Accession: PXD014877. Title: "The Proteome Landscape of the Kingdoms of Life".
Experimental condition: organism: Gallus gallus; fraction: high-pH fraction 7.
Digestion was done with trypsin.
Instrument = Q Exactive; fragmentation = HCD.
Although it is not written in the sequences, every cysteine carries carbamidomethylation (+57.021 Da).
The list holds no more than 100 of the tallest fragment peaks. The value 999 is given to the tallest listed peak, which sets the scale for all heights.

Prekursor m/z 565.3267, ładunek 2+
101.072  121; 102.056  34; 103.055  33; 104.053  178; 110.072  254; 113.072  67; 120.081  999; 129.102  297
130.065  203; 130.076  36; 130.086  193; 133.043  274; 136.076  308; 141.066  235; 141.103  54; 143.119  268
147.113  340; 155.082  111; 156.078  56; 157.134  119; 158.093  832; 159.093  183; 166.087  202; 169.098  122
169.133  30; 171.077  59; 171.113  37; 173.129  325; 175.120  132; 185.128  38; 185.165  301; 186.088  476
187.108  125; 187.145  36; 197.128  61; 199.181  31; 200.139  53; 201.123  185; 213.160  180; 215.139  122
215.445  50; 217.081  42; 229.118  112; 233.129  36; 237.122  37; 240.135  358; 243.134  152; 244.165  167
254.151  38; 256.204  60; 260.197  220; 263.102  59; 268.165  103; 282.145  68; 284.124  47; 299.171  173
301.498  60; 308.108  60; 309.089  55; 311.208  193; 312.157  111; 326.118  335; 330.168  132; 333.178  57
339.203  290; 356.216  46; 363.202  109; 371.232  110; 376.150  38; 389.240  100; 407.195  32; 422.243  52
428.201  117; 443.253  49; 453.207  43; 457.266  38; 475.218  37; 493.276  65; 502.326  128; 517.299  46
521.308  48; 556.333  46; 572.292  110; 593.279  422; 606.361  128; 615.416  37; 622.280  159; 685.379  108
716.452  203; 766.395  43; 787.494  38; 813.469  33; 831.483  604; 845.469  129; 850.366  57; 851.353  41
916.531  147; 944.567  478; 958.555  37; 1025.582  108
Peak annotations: 147.113 is y1, 260.197 is y2, 389.240 is y3, 502.326 is y4, 716.452 is y6, 831.483 is y7, 944.567 is y8, 186.088 is b2, 299.171 is b3, 129.102 is y1-H2O, 130.086 is y1-NH3, 371.232 is y3-H2O, 813.469 is y7-H2O, 282.145 is b3-NH3, 158.093 is a2, 312.157 is internal LDT-H2O, 330.168 is internal LDT, 356.216 is internal LLQ[Deamidated], 443.253 is internal LDTL, 457.266 is internal TLLQ[Deamidated]
Top candidate: NALDTLLQ[Deamidated]IK
Chance of being right: 99%
Modifications: deamidation on Q8
Formula: C50H88N12O17
Error: -0.2 ppm
Bond coverage: 7 of 9
From protein: Mitochondrial ribosomal protein S35 (MRPS35, A0A1D5P7Q3)
Location: 324-333
Organism: Gallus gallus
Neutral mass: 1128.639 Da
Stretches of unproven order: N1-A2, T5-L6